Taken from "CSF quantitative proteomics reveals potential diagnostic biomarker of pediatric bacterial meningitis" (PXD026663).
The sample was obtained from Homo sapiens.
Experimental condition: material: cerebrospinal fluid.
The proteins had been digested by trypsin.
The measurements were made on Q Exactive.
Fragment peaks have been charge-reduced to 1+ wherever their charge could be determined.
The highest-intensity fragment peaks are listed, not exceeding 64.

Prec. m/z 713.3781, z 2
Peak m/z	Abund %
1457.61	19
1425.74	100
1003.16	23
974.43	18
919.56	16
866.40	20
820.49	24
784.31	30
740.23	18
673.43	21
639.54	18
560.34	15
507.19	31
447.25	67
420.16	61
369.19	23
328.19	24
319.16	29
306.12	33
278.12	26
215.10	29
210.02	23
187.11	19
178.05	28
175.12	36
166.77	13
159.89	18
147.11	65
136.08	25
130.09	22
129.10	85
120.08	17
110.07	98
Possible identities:
#1 [Gln->pyro-Glu]-QGHNSVFLIKGDK - 99%
PTMs: cyclisation to pyroglutamate on the N-terminus | Monoisotopic mass: 1424.7412 Da | Intensity explained: 65% | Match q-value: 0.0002 | Protein: Hemopexin (HPX, P02790) | Taxon: Homo sapiens | Order not shown by the fragments: Q1-H3, F7-L8, G11-D12
Peak labels:
imm(H): 110.07
imm(F): 120.08
y1-H2O: 129.10
y1-NH3: 130.09
y1: 147.11
internal SV: 187.11
a3: 278.12
b3: 306.12
y3: 319.16
b4: 420.16
y4: 447.25
b5: 507.19
y5: 560.34
y7: 820.49
y8: 919.56
prec: 1425.74